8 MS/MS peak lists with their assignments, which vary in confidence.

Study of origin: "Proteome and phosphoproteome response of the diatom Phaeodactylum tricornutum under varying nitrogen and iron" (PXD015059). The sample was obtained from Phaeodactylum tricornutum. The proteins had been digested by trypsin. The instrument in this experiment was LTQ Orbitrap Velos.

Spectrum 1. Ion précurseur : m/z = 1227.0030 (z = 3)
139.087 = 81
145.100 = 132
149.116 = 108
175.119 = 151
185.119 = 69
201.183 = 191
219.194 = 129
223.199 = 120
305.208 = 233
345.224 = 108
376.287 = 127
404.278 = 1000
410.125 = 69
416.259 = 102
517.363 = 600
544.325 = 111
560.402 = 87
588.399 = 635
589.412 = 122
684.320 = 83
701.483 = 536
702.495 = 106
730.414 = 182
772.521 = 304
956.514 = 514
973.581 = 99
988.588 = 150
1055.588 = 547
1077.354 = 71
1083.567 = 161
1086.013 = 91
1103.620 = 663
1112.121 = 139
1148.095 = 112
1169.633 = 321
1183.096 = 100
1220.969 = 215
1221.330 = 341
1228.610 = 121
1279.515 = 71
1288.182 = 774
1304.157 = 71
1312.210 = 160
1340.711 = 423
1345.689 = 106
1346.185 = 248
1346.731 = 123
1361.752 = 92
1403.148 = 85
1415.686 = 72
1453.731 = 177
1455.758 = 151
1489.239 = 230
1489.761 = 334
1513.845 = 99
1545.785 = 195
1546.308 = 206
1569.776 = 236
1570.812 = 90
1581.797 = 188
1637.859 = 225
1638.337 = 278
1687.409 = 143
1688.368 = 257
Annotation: {"y1": 175.119, "y3": 345.224, "y4": 416.259, "y5": 544.325, "y7": 730.414, "y9": 956.514, "y10": 1055.588, "y13": 1340.711, "y14": 1455.758, "y15": 1569.776, "y19 2+": 1183.096, "y21 2+": 1288.182, "y22 2+": 1345.689, "y24 2+": 1453.731, "y25 2+": 1489.239, "y26 2+": 1545.785, "y28 2+": 1637.859, "b1": 404.278, "b2": 517.363, "b3": 588.399, "b4": 701.483, "b5": 772.521, "b7": 988.588, "b8": 1103.620, "b12": 1513.845, "b13 2+": 973.581, "b15 2+": 1112.121, "b16 2+": 1169.633, "b19 2+": 1312.210, "b20 2+": 1361.752, "b27-NH3 2+": 1687.409, "a1": 376.287, "a3": 560.402, "parent-NH3 3+": 1220.969, "y22 2+ isotope": 1346.185}
Call: (+304.21)-VLAIATDDPLAEK(+304.21)YNDIGDVPESVQAGIR selected as M+1
Confidence in the match: confident, 99%
Alternatives: none in contention
Modifications: an iTRAQ 8-plex tag on the N-terminus and an iTRAQ 8-plex tag on K13 | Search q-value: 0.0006 | Source protein: inorganic diphosphatase (PTTT1_LOCUS15833, A0A8J9S6N0)

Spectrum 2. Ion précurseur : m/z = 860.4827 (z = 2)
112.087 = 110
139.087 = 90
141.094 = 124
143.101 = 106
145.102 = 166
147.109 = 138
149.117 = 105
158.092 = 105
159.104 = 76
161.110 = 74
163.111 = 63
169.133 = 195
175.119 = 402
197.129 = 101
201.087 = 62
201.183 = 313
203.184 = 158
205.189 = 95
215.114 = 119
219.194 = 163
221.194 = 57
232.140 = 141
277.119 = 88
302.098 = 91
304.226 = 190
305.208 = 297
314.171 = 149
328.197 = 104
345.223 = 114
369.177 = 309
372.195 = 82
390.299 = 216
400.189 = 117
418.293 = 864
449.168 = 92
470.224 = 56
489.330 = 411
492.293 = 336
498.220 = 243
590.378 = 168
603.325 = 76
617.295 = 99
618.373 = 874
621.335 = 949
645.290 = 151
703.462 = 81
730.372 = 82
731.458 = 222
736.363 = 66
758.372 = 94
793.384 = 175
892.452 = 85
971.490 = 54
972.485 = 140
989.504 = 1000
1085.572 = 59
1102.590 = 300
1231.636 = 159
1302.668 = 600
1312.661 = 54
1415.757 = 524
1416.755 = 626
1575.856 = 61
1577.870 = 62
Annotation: {"y1": 175.119, "y2": 232.140, "y3": 345.223, "y4": 492.293, "y5": 621.335, "y6": 736.363, "y7": 793.384, "y8": 892.452, "y9": 989.504, "y10": 1102.590, "y11": 1231.636, "y12": 1302.668, "b1": 418.293, "b2": 489.330, "b3": 618.373, "b4": 731.458, "y1-NH3": 158.092, "y2-NH3": 215.114, "y3-NH3": 328.197, "y5-H2O": 603.325, "y9-H2O": 971.490, "y9-NH3": 972.485, "a1": 390.299, "a3": 590.378, "a4": 703.462, "internal PV-CO": 169.133, "internal PV": 197.129, "internal AQ(+0.98)": 201.087, "internal EF": 277.119, "internal GDE": 302.098, "internal AQ(+0.98)I": 314.171, "internal PVGD": 369.177, "internal GDEF": 449.168, "internal PVGDE": 498.220, "internal PVGDEF": 645.290, "R-NH3 immonium": 112.087}
Call: (+304.21)-IAQ(+0.98)IPVGDEFLGR
Confidence in the match: confident, 99%
Alternatives: none in contention
Modifications: an iTRAQ 8-plex tag on the N-terminus and deamidation on Q3 | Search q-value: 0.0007 | Source protein: ATP synthase subunit alpha, chloroplastic (atpA, A0T0F1)

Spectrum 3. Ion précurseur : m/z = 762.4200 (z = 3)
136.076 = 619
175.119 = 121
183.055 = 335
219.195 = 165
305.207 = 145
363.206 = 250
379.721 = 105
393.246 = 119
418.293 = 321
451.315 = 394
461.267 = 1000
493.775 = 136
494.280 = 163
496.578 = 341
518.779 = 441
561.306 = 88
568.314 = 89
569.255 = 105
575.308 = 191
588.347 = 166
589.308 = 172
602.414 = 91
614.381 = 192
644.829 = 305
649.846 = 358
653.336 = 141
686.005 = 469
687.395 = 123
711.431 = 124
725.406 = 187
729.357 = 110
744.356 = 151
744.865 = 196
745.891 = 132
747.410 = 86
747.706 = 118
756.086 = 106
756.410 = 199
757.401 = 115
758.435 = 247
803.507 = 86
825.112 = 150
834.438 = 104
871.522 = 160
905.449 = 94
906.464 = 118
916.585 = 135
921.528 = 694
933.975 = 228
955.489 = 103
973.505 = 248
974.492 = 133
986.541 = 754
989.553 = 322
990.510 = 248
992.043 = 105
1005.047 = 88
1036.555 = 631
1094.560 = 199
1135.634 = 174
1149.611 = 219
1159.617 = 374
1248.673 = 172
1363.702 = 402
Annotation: {"y1": 175.119, "y5": 588.347, "y6": 725.406, "y6 2+": 363.206, "y8": 921.528, "y8 2+": 461.267, "y9": 1036.555, "y9 2+": 518.779, "y10": 1135.634, "y10 2+": 568.314, "y11 2+": 649.846, "y16 2+": 905.449, "y17 2+": 933.975, "b1": 418.293, "b4": 687.395, "b5": 758.435, "b6": 871.522, "b7": 986.541, "b8": 1149.611, "b9": 1248.673, "b10": 1363.702, "b15 2+": 955.489, "b16 2+": 1005.047, "parent-H2O 3+": 756.086, "parent-NH3 3+": 756.410, "Y immonium": 136.076}
Call: (+304.21)-LGPDAIDYVDPVHNVVTR selected as M+1
Confidence in the match: confident, 99%
Alternatives: none in contention
Modifications: an iTRAQ 8-plex tag on the N-terminus | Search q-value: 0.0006 | Source protein: Uncharacterized protein (PTTT1_LOCUS49118, A0A8J9XCA2)

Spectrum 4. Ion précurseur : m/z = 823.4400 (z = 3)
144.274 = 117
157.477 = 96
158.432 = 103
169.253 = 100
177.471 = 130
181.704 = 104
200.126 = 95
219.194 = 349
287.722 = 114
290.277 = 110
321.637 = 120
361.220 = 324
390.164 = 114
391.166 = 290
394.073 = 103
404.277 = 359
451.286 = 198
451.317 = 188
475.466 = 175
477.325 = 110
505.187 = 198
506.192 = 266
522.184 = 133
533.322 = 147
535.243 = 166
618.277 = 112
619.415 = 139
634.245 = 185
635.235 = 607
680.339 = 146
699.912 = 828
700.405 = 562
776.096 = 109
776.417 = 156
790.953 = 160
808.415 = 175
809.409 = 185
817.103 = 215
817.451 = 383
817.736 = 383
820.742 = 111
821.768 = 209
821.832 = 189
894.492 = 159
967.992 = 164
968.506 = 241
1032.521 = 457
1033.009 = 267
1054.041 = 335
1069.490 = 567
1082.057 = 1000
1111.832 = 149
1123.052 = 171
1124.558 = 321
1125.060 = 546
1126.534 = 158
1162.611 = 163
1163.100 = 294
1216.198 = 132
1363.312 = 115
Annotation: {"y3": 361.220, "y6": 680.339, "y9": 1069.490, "y9 2+": 535.243, "y14 2+": 967.992, "y15 2+": 1032.521, "b1": 404.277, "b2": 533.322, "b7 2+": 699.912, "b10 2+": 894.492, "b13 2+": 1054.041, "parent-H2O 3+": 817.103, "internal PYE": 390.164}
Call: (+304.21)-VEQFTGK(+304.21)PYEFGDVSR selected as M+1
Confidence in the match: tentative, 50%
Alternatives: none in contention

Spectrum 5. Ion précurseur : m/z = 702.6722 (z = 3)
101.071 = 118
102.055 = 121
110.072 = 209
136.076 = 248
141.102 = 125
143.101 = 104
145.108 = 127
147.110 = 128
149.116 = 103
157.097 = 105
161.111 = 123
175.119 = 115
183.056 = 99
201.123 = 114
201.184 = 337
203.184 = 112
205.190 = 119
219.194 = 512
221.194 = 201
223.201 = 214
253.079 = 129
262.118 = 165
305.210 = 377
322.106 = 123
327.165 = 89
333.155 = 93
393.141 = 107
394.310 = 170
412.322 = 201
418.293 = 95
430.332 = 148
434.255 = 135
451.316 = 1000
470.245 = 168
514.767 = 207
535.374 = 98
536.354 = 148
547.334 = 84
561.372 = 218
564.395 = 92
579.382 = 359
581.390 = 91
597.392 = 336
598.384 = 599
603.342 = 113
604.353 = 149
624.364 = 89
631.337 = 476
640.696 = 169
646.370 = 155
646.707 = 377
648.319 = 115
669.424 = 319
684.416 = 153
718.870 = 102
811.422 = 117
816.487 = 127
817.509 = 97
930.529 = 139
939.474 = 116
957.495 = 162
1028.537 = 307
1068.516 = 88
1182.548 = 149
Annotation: {"y2": 253.079, "b1": 434.255, "b2": 547.334, "b3": 604.353, "b6": 939.474, "b7": 1068.516, "b8": 1182.548, "y3-H2O": 322.106, "y4-H2O": 393.141, "E immonium": 102.055, "intact tag": 305.210}
Call: (+304.21)-ELGM(+31.99)TAENLASEIASM(+15.99)S
Confidence in the match: tentative, 40%
Alternatives: none in contention

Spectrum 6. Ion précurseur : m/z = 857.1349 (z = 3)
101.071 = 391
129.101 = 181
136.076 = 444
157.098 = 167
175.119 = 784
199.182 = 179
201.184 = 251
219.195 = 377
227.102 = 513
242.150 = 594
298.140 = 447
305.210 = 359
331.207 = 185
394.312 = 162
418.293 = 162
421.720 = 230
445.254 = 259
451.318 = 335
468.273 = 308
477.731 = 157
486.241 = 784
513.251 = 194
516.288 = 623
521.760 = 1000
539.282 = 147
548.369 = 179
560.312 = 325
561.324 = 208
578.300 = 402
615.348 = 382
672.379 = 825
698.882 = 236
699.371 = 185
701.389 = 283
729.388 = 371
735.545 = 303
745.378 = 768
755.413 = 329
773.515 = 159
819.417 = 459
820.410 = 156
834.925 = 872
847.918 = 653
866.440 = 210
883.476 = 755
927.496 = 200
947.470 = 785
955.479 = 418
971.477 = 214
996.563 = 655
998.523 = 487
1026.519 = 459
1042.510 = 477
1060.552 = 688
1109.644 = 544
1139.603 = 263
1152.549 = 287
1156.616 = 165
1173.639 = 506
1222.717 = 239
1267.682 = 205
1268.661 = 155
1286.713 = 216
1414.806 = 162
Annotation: {"y1": 175.119, "y3": 331.207, "y4": 445.254, "y5": 516.288, "y7": 672.379, "y8": 819.417, "y9": 947.470, "y10": 1060.552, "y11": 1173.639, "y12": 1286.713, "y13": 1414.806, "b1": 468.273, "b2": 615.348, "b3": 729.388, "b5": 971.477, "b6": 1042.510, "y8-CH4SO": 755.413, "y9-CH4SO": 883.476, "y10-CH4SO": 996.563, "y11-CH4SO": 1109.644, "y11-NH3": 1156.616, "y12-CH4SO": 1222.717, "y13-NH3 2+": 699.371, "a3": 701.389, "Q immonium": 101.071, "Y immonium": 136.076, "intact tag": 305.210}
Call: (+304.21)-YFNP(+15.99)EAIQILIQM(+15.99)GVANGVR
Confidence in the match: leaning, 70%
Alternatives: none in contention

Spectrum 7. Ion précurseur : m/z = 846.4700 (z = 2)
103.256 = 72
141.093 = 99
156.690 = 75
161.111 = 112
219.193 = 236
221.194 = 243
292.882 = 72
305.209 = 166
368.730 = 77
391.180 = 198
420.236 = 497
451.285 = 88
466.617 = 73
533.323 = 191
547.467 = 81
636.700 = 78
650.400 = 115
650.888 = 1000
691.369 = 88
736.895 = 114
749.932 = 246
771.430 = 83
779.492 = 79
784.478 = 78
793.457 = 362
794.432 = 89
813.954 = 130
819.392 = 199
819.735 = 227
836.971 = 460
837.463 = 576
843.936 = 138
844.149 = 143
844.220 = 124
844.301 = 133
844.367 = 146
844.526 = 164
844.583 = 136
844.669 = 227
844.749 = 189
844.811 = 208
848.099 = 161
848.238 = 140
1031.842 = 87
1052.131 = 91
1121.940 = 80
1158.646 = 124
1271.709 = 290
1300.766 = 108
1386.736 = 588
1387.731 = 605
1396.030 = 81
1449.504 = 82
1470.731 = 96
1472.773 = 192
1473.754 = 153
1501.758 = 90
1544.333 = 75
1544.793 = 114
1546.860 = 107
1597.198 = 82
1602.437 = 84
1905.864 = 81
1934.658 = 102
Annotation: {"y4": 391.180, "y8": 1158.646, "y9": 1271.709, "b1": 420.236, "b2": 533.323, "b6": 1300.766, "b6 2+": 650.888, "b8 2+": 749.932, "b9 2+": 793.457, "parent-H2O 2+": 836.971, "parent-NH3 2+": 837.463, "intact tag": 305.209}
Call: (+304.21)-DLSTFK(+304.21)PTSS selected as M+1
Confidence in the match: fairly confident, 95%
Alternatives: none in contention
Modifications: an iTRAQ 8-plex tag on the N-terminus and an iTRAQ 8-plex tag on K6 | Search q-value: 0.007 | Source protein: Uncharacterized protein (PHATRDRAFT_31811, B7FPE7)

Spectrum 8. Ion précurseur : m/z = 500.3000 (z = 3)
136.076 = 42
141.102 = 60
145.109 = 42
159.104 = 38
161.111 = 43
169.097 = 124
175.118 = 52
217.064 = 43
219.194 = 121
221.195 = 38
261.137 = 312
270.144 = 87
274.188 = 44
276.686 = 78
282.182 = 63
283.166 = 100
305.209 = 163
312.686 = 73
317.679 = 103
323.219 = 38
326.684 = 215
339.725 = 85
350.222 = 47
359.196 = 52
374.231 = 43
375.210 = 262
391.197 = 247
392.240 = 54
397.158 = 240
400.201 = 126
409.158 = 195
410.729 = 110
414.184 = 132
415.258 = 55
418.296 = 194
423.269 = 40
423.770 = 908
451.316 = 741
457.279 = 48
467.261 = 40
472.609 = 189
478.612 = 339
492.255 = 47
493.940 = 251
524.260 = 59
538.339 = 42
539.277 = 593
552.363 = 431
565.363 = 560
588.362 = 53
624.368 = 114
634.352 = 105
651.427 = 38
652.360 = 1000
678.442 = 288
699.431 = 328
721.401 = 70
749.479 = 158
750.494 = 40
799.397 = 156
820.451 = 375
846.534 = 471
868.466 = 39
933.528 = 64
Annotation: {"y1": 451.316, "y2": 565.363, "y3": 678.442, "y3 2+": 339.725, "y4": 749.479, "y5": 846.534, "y5 2+": 423.770, "b1": 392.240, "b2": 539.277, "b3": 652.360, "b5": 820.451, "b6": 933.528, "y5-NH3 2+": 415.258, "b3-CH4SO": 588.362, "b3-H2O": 634.352, "a3": 624.368, "internal PA-CO": 141.102, "internal PA": 169.097, "internal IPA": 282.182, "intact tag": 305.209}
Call: (+304.21)-SM(+15.99)IPALNK(+304.21) selected as M+1
Confidence in the match: confident, 99%
Alternatives: none in contention
Modifications: an iTRAQ 8-plex tag on the N-terminus, oxidation on M2 and an iTRAQ 8-plex tag on K8 | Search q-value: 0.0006 | Source protein: Uncharacterized protein (PTTT1_LOCUS42826, A0A8J9TK45)